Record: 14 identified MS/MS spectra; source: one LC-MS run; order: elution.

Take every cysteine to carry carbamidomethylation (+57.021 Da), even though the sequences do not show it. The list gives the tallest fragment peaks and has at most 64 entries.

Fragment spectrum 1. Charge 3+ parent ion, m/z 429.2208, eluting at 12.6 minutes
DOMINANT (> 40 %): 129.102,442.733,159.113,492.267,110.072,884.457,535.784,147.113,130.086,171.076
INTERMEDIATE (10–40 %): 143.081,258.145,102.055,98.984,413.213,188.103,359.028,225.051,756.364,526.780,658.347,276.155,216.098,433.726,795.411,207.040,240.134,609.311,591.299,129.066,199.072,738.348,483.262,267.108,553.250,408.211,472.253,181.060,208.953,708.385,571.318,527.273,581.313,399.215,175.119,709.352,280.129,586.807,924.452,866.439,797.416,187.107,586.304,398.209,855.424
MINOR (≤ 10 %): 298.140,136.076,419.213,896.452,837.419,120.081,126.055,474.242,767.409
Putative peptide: NTSVSLRDHEK (prob. 0.99)
Calculated mass: 1284.6422 Da | Source protein: FARP2 (MEDL_32706, A0A8S3SE99) | Organism: Mytilus edulis | Observed mass: 1284.641 Da
Ions assigned: 102.055 imm. E; 110.072 imm. H; 129.102 y1-H2O; 130.086 y1-NH3; 147.113 y1; 159.113 internal SV-CO; 187.107 internal SV; 188.103 a2; 199.072 b2-NH3; 216.098 b2; 258.145 y2-H2O; 267.108 internal HE; 276.155 y2; 399.215 y6^2; 413.213 y3; 433.726 y7-H2O^2; 442.733 y7^2; 472.253 internal SLRD; 483.262 y8-H2O^2; 492.267 y8^2; 526.780 y9-H2O^2; 527.273 y9-NH3^2; 535.784 y9^2; 586.304 y10^2; 586.807 y10^2 isotope; 797.416 y6; 855.424 b8-H2O; 866.439 y7-H2O; 884.457 y7

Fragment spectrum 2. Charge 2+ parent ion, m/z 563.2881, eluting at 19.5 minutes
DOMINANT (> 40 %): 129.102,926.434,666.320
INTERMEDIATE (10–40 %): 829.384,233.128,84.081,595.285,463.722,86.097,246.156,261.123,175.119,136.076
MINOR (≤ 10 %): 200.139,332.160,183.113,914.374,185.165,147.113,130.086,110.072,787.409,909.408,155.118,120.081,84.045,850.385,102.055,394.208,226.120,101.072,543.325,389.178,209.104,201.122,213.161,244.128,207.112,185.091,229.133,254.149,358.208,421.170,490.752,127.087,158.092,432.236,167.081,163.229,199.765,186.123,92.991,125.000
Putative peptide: AKPYAGYEAR (prob. 0.99)
Calculated mass: 1124.5615 Da | Observed mass: 1124.562 Da
Ions assigned: 84.045 imm. E-H2O; 84.081 imm. K-NH3; 102.055 imm. E; 136.076 imm. Y; 158.092 y1-NH3; 175.119 y1; 183.113 b2-NH3; 200.139 b2; 229.133 y2-NH3; 233.128 internal PY-CO; 246.156 y2; 261.123 internal PY; 332.160 internal PYA; 421.170 internal AGYE; 463.722 y8^2; 595.285 y5; 666.320 y6; 829.384 y7; 909.408 y8-NH3; 926.434 y8

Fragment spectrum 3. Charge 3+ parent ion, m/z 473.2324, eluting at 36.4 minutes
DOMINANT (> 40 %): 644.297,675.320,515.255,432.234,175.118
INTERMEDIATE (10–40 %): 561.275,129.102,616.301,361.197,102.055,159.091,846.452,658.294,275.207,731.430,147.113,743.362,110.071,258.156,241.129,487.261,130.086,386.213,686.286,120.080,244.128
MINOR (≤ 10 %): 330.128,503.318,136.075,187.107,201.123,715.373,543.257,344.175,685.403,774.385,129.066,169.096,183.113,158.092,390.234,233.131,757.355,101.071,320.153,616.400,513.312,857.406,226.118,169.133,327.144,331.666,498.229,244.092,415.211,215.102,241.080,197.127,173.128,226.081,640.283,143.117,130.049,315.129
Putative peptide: TRQEEVNEAWR (prob. 0.99)
Calculated mass: 1416.6746 Da | Source protein: SPTA (MEDL_68691, A0A8S3VPY6) | Organism: Mytilus edulis | Observed mass: 1416.675 Da
Ions assigned: 101.071 imm. Q; 102.055 imm. E; 158.092 y1-NH3; 159.091 imm. W; 175.118 y1; 226.081 internal NE-H2O; 241.129 b2-NH3; 244.092 internal NE; 258.156 b2; 315.129 internal NEA; 344.175 y2-NH3; 361.197 y2; 386.213 b3; 415.211 y3-NH3; 432.234 y3; 487.261 a4; 498.229 b4-NH3; 515.255 b4; 561.275 y4; 616.301 a5; 644.297 b5; 658.294 y5-NH3; 675.320 y5; 715.373 a6; 743.362 b6; 757.355 y6-NH3; 774.385 y6; 857.406 b7

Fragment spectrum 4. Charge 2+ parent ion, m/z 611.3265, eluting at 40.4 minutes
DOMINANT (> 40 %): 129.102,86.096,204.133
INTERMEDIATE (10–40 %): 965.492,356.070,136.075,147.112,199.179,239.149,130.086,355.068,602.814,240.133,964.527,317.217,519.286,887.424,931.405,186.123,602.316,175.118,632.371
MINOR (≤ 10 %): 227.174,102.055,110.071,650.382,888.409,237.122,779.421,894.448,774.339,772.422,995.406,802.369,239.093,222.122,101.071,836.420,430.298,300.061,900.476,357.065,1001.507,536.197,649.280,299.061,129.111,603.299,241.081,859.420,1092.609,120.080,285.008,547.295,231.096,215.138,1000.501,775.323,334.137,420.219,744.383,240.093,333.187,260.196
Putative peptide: QKADEGYLIGK (prob. 0.99)
Calculated mass: 1220.6401 Da | Source protein: pyruvate carboxylase (MEDL_25754, A0A8S3RTJ0) | Organism: Mytilus edulis | Observed mass: 1220.638 Da
Ions assigned: 86.096 imm. L/I; 101.071 a1; 102.055 imm. E; 129.102 y1-H2O; 130.086 y1-NH3; 136.075 imm. Y; 147.112 y1; 186.123 y2-H2O; 199.179 internal LI-CO; 204.133 y2; 227.174 internal LI; 239.149 b2-H2O; 240.133 b2-NH3; 317.217 y3; 430.298 y4; 547.295 y10^2; 602.316 precursor-H2O^2; 602.814 precursor-NH3^2; 650.382 y6; 774.339 b7-H2O; 775.323 b7-NH3; 779.421 y7; 887.424 b8-H2O; 888.409 b8-NH3; 894.448 y8; 965.492 y9; 1000.501 b9-H2O

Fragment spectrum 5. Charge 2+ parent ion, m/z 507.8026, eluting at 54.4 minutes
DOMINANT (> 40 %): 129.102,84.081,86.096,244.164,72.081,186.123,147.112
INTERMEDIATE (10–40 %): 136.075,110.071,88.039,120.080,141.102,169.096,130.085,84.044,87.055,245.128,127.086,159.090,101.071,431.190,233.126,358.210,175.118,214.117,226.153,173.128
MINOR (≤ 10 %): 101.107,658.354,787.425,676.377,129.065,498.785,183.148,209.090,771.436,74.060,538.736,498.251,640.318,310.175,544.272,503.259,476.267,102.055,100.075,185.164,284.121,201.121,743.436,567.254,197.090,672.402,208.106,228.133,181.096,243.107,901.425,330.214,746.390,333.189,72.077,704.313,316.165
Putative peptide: KVDAPFIPK (prob. 0.99)
Calculated mass: 1013.5910 Da | Observed mass: 1013.591 Da
Ions assigned: 72.081 imm. V; 84.081 imm. K-NH3; 86.096 imm. L/I; 88.039 imm. D; 101.107 a1; 120.080 imm. F; 129.102 y1-H2O; 130.085 y1-NH3; 147.112 y1; 226.153 y2-H2O; 244.164 y2; 284.121 internal DAP; 316.165 internal APF; 358.210 internal PFI; 431.190 internal DAPF; 658.354 b6; 672.402 y6; 743.436 a7; 771.436 b7; 787.425 y7

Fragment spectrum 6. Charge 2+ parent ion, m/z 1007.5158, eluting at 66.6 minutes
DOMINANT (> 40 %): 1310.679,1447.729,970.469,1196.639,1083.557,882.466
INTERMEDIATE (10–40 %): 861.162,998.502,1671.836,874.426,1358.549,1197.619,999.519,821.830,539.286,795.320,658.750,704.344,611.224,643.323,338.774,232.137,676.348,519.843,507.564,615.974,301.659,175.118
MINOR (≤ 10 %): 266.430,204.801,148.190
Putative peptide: GATLSHHNILNNSYFIGR (prob. 0.90)
Calculated mass: 2013.0181 Da | Observed mass: 2013.017 Da
Ions assigned: 175.118 y1; 232.137 y2; 676.348 a7; 704.344 b7; 970.469 y8; 998.502 precursor-H2O^2; 1083.557 y9; 1196.639 y10; 1310.679 y11; 1447.729 y12; 1671.836 y14

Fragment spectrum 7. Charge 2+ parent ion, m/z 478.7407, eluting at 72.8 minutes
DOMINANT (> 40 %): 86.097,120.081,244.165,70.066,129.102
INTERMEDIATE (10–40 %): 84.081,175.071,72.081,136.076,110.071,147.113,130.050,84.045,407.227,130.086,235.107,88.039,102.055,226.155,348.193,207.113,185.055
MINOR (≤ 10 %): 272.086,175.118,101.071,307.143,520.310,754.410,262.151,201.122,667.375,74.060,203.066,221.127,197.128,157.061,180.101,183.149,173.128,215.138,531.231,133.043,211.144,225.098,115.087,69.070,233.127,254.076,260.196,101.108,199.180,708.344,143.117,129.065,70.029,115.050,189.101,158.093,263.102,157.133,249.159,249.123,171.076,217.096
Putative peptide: DSSFLYPK (prob. 0.99)
Calculated mass: 955.4651 Da | Source protein: HTATIP2 (MEDL_58810, A0A8S3US28) | Organism: Mytilus edulis | Observed mass: 955.467 Da
Ions assigned: 70.066 imm. P; 84.081 imm. K-NH3; 86.097 imm. L/I; 88.039 a1; 101.108 imm. K; 120.081 imm. F; 129.102 y1-H2O; 130.086 y1-NH3; 136.076 imm. Y; 147.113 y1; 175.071 a2; 185.055 b2-H2O; 203.066 b2; 207.113 internal SF-CO; 217.096 internal SF-H2O; 226.155 y2-H2O; 235.107 internal SF; 244.165 y2; 272.086 b3-H2O; 348.193 internal SFL; 407.227 y3; 520.310 y4; 667.375 y5; 754.410 y6

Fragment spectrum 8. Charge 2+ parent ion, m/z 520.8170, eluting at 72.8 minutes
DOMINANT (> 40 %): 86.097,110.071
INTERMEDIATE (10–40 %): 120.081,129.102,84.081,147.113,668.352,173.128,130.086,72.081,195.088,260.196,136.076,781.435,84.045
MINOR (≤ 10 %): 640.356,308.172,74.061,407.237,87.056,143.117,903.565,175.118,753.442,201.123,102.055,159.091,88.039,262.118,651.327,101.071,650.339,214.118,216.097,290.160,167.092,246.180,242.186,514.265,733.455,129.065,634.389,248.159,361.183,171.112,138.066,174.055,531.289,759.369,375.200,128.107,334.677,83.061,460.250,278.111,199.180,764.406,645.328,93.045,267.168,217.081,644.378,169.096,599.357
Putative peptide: HGLVNFIIK (prob. 0.99)
Calculated mass: 1039.6179 Da | Observed mass: 1039.619 Da
Ions assigned: 72.081 imm. V; 84.081 imm. K-NH3; 86.097 imm. L/I; 87.056 imm. N; 110.071 imm. H; 120.081 imm. F; 129.102 y1-H2O; 130.086 y1-NH3; 143.117 internal GL-CO; 147.113 y1; 167.092 a2; 171.112 internal GL; 195.088 b2; 214.118 internal VN; 242.186 y2-H2O; 260.196 y2; 262.118 internal NF; 290.160 b3-H2O; 308.172 b3; 334.677 b6^2; 375.200 internal NFI; 407.237 b4; 634.389 y5; 640.356 a6; 650.339 b6-H2O; 651.327 b6-NH3; 668.352 b6; 733.455 y6; 753.442 a7; 764.406 b7-NH3; 781.435 b7; 903.565 y8

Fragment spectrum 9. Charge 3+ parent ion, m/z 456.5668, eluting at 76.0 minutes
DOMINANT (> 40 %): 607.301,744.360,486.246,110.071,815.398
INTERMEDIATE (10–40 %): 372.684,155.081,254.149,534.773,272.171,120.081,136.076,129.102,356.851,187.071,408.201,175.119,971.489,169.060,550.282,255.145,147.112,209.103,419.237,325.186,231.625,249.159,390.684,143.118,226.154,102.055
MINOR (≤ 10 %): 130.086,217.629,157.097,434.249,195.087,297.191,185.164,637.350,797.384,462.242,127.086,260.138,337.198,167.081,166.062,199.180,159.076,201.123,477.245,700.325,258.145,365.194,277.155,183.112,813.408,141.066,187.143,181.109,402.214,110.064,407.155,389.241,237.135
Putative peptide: EGLPGVAHGMFPR (prob. 0.99)
Calculated mass: 1366.6816 Da | Source protein: Ubiquinone biosynthesis protein (MEDL_40798, A0A8S3TB03) | Organism: Mytilus edulis | Observed mass: 1366.679 Da
Ions assigned: 102.055 a1; 110.071 imm. H; 120.081 imm. F; 127.086 internal PG-CO; 129.102 internal GV-CO; 155.081 internal PG; 157.097 internal GV; 159.076 a2; 169.060 b2-H2O; 175.119 y1; 181.109 internal AH-CO; 187.071 b2; 195.087 internal HG; 209.103 internal AH; 254.149 internal PGV; 255.145 y2-NH3; 272.171 y2; 325.186 internal GLPG; 356.851 y10^3; 365.194 internal GVAH; 372.684 y6^2; 402.214 y3-NH3; 408.201 y7^2; 419.237 y3; 462.242 internal PGVAH; 486.246 y9^2; 534.773 y10^2; 550.282 y4; 607.301 y5; 744.360 y6; 815.398 y7; 971.489 y9

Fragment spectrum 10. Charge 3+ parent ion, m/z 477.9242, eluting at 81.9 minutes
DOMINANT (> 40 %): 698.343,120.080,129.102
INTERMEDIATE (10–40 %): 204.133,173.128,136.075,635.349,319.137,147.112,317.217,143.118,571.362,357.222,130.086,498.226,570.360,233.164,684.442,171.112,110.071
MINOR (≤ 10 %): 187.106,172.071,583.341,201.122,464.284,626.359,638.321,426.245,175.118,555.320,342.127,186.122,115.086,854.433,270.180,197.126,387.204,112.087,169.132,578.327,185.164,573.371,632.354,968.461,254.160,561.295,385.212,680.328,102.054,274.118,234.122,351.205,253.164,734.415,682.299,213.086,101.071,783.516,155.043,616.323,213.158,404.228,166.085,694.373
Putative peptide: SLRPEDVGNFIGK (prob. 0.99)
Calculated mass: 1430.7518 Da | Source protein: K Homology domain-containing protein (MEDL_6202, A0A8S3Q657) | Organism: Mytilus edulis | Observed mass: 1430.751 Da
Ions assigned: 102.054 imm. E; 112.087 imm. R-NH3; 120.080 imm. F; 129.102 y1-H2O; 130.086 y1-NH3; 143.118 internal IG-CO; 147.112 y1; 171.112 internal IG; 172.071 internal GN; 173.128 a2; 186.122 y2-H2O; 187.106 y2-NH3; 201.122 b2; 204.133 y2; 254.160 internal RP; 317.217 y3; 319.137 internal GNF; 342.127 internal PED; 357.222 b3; 464.284 y4; 498.226 internal RPED; 561.295 y5-NH3; 578.327 y5; 616.323 y11^2; 635.349 y6; 680.328 b6-H2O; 698.343 b6; 734.415 y7; 854.433 b8

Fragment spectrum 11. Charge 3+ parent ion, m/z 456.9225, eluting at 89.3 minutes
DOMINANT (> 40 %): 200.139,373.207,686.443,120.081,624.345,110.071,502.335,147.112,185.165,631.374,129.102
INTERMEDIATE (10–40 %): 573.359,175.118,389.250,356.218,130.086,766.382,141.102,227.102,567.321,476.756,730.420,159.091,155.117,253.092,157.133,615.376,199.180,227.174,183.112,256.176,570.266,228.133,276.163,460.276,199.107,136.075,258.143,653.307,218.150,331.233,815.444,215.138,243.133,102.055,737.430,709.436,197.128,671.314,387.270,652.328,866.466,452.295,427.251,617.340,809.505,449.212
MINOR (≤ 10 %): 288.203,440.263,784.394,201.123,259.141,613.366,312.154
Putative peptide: VLGFHDLTIPEK (prob. 0.90)
Calculated mass: 1367.7449 Da | Source protein: RAP domain-containing protein (MEDL_47242, A0A8S3U0R6) | Organism: Mytilus edulis | Observed mass: 1367.746 Da
Ions assigned: 102.055 imm. E; 110.071 imm. H; 120.081 imm. F; 129.102 y1-H2O; 130.086 y1-NH3; 147.112 y1; 185.165 a2; 258.143 y2-H2O; 373.207 y3; 476.756 y8^2; 815.444 y7

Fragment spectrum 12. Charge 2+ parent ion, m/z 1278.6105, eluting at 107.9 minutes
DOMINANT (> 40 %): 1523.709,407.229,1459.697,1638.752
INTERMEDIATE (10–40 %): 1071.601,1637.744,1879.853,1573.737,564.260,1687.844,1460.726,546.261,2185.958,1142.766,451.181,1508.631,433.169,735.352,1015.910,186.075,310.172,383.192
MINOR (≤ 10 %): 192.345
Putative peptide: YDATLIEINPM[+15.9949]TEGATGQDIPYK (prob. 0.90)
Calculated mass: 2555.2101 Da | Source protein: LSC2 (MEDL_37674, A0A8S3T1M2) | Organism: Mytilus edulis | Observed mass: 2555.206 Da
Ions assigned: 310.172 y2; 407.229 y3; 433.169 b4-H2O; 451.181 b4; 546.261 b5-H2O; 564.260 b5; 1459.697 y14-CH4SO; 1523.709 y14; 1573.737 y15-CH4SO; 1637.744 y15; 1638.752 y15 isotope; 1879.853 y17

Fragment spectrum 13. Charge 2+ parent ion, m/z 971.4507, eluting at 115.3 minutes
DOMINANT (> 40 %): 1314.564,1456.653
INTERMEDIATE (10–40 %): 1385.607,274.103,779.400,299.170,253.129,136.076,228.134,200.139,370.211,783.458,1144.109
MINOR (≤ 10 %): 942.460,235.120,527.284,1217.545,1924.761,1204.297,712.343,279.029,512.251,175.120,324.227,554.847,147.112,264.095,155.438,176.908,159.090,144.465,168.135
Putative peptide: TGDLVAAPFENDTSWYR (prob. 0.90)
Calculated mass: 1940.8905 Da | Source protein: Integrase catalytic domain-containing protein (MEDL_42637, A0A8S3TF97) | Organism: Mytilus edulis | Observed mass: 1940.887 Da
Ions assigned: 136.076 imm. Y; 159.090 imm. W; 175.120 y1; 274.103 b3; 712.343 y5; 1217.545 y9; 1314.564 y10; 1385.607 y11; 1456.653 y12

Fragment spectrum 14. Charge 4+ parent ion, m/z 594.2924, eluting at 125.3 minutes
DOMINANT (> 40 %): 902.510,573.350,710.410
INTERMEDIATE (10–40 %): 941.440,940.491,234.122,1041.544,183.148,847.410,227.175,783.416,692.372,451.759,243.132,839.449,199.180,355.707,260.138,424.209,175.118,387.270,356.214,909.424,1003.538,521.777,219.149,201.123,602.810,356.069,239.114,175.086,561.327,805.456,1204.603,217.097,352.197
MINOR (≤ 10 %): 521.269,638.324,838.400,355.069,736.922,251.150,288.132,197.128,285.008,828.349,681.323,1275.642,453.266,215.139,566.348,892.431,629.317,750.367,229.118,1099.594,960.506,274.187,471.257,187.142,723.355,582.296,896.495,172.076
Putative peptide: NFDLTHLEEAYTTEHWLVR (prob. 0.99)
Calculated mass: 2373.1390 Da | Source protein: dolichyl-diphosphooligosaccharide--protein glycotransferase (MEDL_23348, A0A8S3RIK5) | Organism: Mytilus edulis | Observed mass: 2373.140 Da
Ions assigned: 175.118 y1; 234.122 a2; 274.187 y2; 352.197 internal LTH; 355.707 y5^2; 387.270 y3; 521.269 y8^2; 573.350 y4; 602.810 y9^2; 629.317 y10-H2O^2; 638.324 y10^2; 710.410 y5; 839.449 y6; 892.431 y14^2; 940.491 y7; 1041.544 y8; 1204.603 y9; 1275.642 y10

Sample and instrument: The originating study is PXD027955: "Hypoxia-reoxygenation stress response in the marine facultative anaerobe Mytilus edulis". The sample originates from Mytilus edulis. Sample details: material: digestive gland mitochondria; extract: phosphoprotein enrichment; treatment: normoxic control. The proteins were cleaved with trypsin. Instrument of acquisition: Q Exactive.